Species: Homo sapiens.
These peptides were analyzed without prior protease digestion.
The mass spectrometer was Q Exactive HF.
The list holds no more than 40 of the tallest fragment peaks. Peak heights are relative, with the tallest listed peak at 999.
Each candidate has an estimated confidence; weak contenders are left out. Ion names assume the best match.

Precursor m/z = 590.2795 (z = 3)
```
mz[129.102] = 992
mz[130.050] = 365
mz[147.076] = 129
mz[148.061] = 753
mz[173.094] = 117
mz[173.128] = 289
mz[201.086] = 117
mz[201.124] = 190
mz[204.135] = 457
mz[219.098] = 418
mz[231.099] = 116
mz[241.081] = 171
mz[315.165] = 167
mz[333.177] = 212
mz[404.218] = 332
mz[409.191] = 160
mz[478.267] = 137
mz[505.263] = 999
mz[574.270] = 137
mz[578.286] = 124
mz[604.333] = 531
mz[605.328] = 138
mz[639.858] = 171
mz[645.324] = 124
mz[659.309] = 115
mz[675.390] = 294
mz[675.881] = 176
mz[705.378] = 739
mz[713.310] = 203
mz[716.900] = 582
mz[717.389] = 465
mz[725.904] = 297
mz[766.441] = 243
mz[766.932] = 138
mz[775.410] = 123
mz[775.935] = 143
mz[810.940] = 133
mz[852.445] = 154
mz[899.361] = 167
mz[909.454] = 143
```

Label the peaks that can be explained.
- 204.14: y2 +GK
- 333.18: y3 +E
- 404.22: y4 +A
- 505.26: y5 +T
- 604.33: y6 +V
- 705.38: y7 +T
- 852.45: y8 +F
- 129.10: y1-H2O
- 315.17: y3-H2O
- 241.08: b2-H2O
- 713.31: b6-H2O
- 231.10: a2

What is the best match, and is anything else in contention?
{"EETKENEGFTVTAEGK": "99%"}

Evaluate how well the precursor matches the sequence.
Compared with the calculated m/z (590.2794), the error amounts to +0.2 ppm.

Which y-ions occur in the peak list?
y2, y3, y4, y5, y6, y7 and y8.

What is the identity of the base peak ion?
Ion: y5. m/z: 505.263. Corresponds to the last 5 residues (TAEGK), charge 1+.

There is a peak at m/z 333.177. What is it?
You are looking at y3 at m/z 333.177, which corresponds to the last 3 residues (EGK), charge 1+.